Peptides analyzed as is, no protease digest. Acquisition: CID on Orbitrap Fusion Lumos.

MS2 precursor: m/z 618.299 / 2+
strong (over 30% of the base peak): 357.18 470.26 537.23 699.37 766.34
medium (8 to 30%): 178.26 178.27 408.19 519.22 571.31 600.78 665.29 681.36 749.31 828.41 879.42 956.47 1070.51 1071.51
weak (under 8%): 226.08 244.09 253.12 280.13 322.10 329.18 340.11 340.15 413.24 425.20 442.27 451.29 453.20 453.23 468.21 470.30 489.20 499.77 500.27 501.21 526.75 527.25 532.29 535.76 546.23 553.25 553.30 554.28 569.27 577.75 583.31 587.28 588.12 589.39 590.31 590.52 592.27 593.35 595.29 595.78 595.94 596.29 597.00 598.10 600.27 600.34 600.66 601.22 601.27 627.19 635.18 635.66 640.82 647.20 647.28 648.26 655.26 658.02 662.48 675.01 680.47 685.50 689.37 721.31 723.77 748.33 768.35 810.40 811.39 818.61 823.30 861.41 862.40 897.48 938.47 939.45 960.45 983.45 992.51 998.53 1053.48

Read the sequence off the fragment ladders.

At charge 2+, a precursor m/z of 618.299 gives a neutral mass of 1234.583 Da.

y series, C-terminal end first, starting from the mass of water plus a proton (19.018):
y2 280.13: +261.11 = a gap (could be F + N, in either order)
y3 408.19: +128.06 = Q
y4 537.23: +129.04 = E
y5 665.29: +128.06 = Q
y6 766.34: +101.05 = T
y7 879.42: +113.08 = L/I
y8 992.51: +113.09 = L/I
Whole peptide (MH+) minus the last y ion: 243.08 = a gap (could be D + Q, or E + N, in either order)

b-ion series, N-terminus onward, starting at 1.007 (a proton):
b2 244.09: +243.08 = a gap (could be D + Q, or E + N, or G + W, in either order)
b3 357.18: +113.09 = L/I
b4 470.26: +113.08 = L/I
b5 571.31: +101.05 = T
b6 699.37: +128.06 = Q
b7 828.41: +129.04 = E
b8 956.47: +128.06 = Q
b9 1070.51: +114.04 = N
From the last b ion to the whole peptide (MH+, less water): 147.07 = F

From these steps alone: <gap 243.08>LLTQEQNF. L stands for leucine or isoleucine, which have the same mass.

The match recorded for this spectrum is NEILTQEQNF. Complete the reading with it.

NE weighs 243.086, for the gap of 243.08.
Its calculated mass is 1234.583 Da, and the precursor gives 1234.583.

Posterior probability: 99%
Interpreted peaks: {"280.13": "y2", "408.19": "y3", "537.23": "y4", "665.29": "y5", "766.34": "y6", "879.42": "y7", "992.51": "y8", "244.09": "b2", "357.18": "b3", "470.26": "b4", "571.31": "b5", "699.37": "b6", "828.41": "b7", "956.47": "b8", "1070.51": "b9", "519.22": "y4-18", "647.28": "y5-18", "648.26": "y5-17", "748.33": "y6-18", "749.31": "y6-17", "861.41": "y7-18", "862.40": "y7-17", "226.08": "b2-18", "340.15": "b3-17", "453.23": "b4-17", "553.30": "b5-18", "554.28": "b5-17", "681.36": "b6-18", "810.40": "b7-18", "938.47": "b8-18", "939.45": "b8-17", "1053.48": "b9-17", "329.18": "a3"}